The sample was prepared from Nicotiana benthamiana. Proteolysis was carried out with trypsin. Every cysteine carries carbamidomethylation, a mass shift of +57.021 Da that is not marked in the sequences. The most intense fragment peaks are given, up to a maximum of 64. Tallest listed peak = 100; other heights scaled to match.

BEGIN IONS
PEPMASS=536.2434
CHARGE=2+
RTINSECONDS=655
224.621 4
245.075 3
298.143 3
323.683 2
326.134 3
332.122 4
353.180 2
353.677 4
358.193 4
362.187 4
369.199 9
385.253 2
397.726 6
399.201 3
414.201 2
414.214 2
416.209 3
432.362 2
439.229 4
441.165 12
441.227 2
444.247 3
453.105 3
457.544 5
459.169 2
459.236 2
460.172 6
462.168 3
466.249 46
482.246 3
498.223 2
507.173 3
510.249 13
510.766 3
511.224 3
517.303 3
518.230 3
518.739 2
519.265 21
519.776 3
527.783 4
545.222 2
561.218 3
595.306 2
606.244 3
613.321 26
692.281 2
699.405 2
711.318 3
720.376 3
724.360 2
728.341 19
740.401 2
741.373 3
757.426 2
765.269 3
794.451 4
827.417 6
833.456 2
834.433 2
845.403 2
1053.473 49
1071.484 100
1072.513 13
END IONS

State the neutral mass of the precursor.
It is 1070.472 Da, since (m/z − 1.00728) × 2 gives that value.

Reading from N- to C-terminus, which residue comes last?
R (arginine).

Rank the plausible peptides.
  EDVDFPHGR (almost certain, 99%)

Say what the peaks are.
precursor (1071.484); y4 (466.249); y5 (613.321); y6 (728.341); b4-H2O (441.165); y3 (369.199); y7 (827.417); b5 (606.244); b2 (245.075); y6-NH3 (711.318); b3-H2O (326.134); b4 (459.169); y7^2 (414.214)

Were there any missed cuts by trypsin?
Missed cleavages: none.

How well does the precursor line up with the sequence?
The calculated m/z comes out at 536.2463, for an error of -5.5 ppm.